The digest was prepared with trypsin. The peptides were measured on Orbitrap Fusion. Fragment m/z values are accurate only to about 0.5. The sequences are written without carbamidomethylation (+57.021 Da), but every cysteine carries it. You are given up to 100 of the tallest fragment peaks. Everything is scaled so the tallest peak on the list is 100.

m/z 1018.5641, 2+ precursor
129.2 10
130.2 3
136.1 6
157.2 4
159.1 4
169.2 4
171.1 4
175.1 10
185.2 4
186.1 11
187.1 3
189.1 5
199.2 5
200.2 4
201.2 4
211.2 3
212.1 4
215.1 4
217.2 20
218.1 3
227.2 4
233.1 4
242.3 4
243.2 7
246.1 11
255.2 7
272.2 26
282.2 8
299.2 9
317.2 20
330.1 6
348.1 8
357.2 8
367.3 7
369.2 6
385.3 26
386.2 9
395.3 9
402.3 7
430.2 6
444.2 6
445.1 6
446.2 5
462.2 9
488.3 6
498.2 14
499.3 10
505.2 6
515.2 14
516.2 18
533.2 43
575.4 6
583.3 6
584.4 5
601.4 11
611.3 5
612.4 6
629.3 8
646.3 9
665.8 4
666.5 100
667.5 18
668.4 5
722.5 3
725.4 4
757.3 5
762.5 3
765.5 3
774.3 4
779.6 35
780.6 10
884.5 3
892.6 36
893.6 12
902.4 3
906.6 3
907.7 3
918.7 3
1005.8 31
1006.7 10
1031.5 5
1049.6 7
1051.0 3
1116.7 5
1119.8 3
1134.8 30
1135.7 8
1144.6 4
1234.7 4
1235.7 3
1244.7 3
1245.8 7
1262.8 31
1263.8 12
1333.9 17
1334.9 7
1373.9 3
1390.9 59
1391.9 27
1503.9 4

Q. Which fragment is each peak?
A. 157.2 = y1-H2O | 175.1 = y1 | 189.1 = a2 | 199.2 = b2-H2O | 217.2 = b2 | 255.2 = y2-NH3 | 272.2 = y2 | 330.1 = b3-H2O | 348.1 = b3 | 367.3 = y3-H2O | 385.3 = y3 | 386.2 = y3 isotope | 444.2 = b4-H2O | 445.1 = b4-NH3 | 462.2 = b4 | 498.2 = y4 | 505.2 = a5 | 515.2 = b5-H2O | 516.2 = b5-NH3 | 533.2 = b5 | 629.3 = b6-NH3 | 646.3 = b6 | 666.5 = y6 | 757.3 = b8-NH3 | 762.5 = y7-NH3 | 774.3 = b8 | 779.6 = y7 | 780.6 = y7 isotope | 884.5 = b9-H2O | 892.6 = y8 | 893.6 = y8 isotope | 902.4 = b9 | 1005.8 = y9 | 1006.7 = y9 isotope | 1031.5 = b10 | 1116.7 = y10-H2O | 1134.8 = y10 | 1135.7 = y10 isotope | 1144.6 = b11 | 1244.7 = y11-H2O | 1245.8 = y11-NH3 | 1262.8 = y11 | 1263.8 = y11 isotope | 1333.9 = y12 | 1334.9 = y12 isotope | 1373.9 = y13-NH3 | 1390.9 = y13 | 1391.9 = y13 isotope | 1503.9 = y14

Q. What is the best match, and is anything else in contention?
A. SEMNAIGAQEILLPALLPR (99%)

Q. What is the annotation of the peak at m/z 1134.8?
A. m/z 1134.8 is assigned as y10, that is, the last 10 residues (EILLPALLPR), charge 1+.